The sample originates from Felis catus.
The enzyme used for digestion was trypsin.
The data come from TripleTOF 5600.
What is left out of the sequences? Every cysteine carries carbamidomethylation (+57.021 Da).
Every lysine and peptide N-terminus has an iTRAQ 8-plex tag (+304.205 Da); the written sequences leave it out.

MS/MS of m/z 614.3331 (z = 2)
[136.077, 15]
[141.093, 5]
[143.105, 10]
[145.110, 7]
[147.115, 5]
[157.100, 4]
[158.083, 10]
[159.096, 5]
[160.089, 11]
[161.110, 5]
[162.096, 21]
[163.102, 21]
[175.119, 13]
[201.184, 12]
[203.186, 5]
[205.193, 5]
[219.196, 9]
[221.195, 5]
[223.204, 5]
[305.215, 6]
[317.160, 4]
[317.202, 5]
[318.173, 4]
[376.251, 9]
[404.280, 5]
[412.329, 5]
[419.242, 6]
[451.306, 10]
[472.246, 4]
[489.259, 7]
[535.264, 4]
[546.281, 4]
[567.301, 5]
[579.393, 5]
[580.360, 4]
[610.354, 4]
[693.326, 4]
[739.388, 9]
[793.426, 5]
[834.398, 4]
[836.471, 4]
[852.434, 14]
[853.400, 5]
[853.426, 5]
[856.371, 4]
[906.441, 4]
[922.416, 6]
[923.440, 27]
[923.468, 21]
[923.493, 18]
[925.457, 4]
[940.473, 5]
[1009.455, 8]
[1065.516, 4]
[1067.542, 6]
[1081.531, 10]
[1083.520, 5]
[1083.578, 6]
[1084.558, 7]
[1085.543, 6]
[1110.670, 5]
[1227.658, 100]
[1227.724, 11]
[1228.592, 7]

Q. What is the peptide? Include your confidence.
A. ASFENSLR
Confidence: 0.99

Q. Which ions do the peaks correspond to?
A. 175.12 y1+ | 305.22 cleaved tag | 376.25 b1+ | 472.25 y4-NH3+ | 610.35 b3+ | 739.39 b4+ | 834.40 y7-H2O+ | 852.43 y7+ | 853.43 b5+ | 923.44 b6-NH3+ | 940.47 b6+

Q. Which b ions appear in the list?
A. b1, b3, b4, b5 and b6.

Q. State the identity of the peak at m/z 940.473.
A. The m/z 940.473 peak is b6+, meaning the first 6 residues (ASFENS), charge 1+.